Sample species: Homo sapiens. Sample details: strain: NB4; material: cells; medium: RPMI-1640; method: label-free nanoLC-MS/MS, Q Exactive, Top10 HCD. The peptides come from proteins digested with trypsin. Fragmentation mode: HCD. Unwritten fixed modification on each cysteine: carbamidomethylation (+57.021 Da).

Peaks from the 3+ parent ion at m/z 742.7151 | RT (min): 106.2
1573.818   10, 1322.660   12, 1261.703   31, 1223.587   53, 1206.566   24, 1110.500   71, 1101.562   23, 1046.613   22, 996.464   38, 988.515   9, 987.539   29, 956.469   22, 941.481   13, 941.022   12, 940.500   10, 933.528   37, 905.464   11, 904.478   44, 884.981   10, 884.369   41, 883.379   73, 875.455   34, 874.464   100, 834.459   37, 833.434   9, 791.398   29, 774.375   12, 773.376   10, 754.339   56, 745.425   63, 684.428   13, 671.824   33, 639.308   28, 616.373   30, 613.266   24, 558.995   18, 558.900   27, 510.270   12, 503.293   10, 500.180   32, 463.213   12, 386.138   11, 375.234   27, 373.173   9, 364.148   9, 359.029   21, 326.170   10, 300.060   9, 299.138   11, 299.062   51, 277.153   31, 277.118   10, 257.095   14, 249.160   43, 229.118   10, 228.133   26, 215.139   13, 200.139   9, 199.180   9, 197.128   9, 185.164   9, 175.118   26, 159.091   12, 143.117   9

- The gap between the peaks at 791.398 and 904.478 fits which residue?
  Taking the difference yields 113.080, in agreement with leucine or isoleucine (L/I), residue mass 113.084.

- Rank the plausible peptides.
  IYLTADNLVLNLQ[+0.9840]DESFTR
Conf.: firm, 99%

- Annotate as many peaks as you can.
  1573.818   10 [?], 1322.660   12 [y11], 1261.703   31 [?], 1223.587   53 [y10], 1206.566   24 [y10-NH3], 1110.500   71 [y9], 1101.562   23 [?], 1046.613   22 [?], 996.464   38 [y8], 988.515   9 [?], 987.539   29 [?], 956.469   22 [?], 941.481   13 [?], 941.022   12 [?], 940.500   10 [?], 933.528   37 [?], 905.464   11 [?], 904.478   44 [b8], 884.981   10 [?], 884.369   41 [?], 883.379   73 [y7], 875.455   34 [?], 874.464   100 [?], 834.459   37 [?], 833.434   9 [?], 791.398   29 [b7], 774.375   12 [b7-NH3], 773.376   10 [b7-H2O], 754.339   56 [y6], 745.425   63 [?], 684.428   13 [?], 671.824   33 [?], 639.308   28 [y5], 616.373   30 [?], 613.266   24 [?], 558.995   18 [?], 558.900   27 [?], 510.270   12 [y4], 503.293   10 [?], 500.180   32 [?], 463.213   12 [?], 386.138   11 [?], 375.234   27 [?], 373.173   9 [?], 364.148   9 [int(ESF)], 359.029   21 [?], 326.170   10 [?], 300.060   9 [?], 299.138   11 [?], 299.062   51 [?], 277.153   31 [b2], 277.118   10 [?], 257.095   14 [?], 249.160   43 [a2], 229.118   10 [?], 228.133   26 [?], 215.139   13 [?], 200.139   9 [?], 199.180   9 [?], 197.128   9 [?], 185.164   9 [?], 175.118   26 [y1], 159.091   12 [?], 143.117   9 [?]

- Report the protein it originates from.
  Prohibitin-2 (PHB2, Q99623), residues 271 to 289.

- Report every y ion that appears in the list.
  y1, y4, y5, y6, y7, y8, y9, y10 and y11.

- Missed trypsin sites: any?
  None.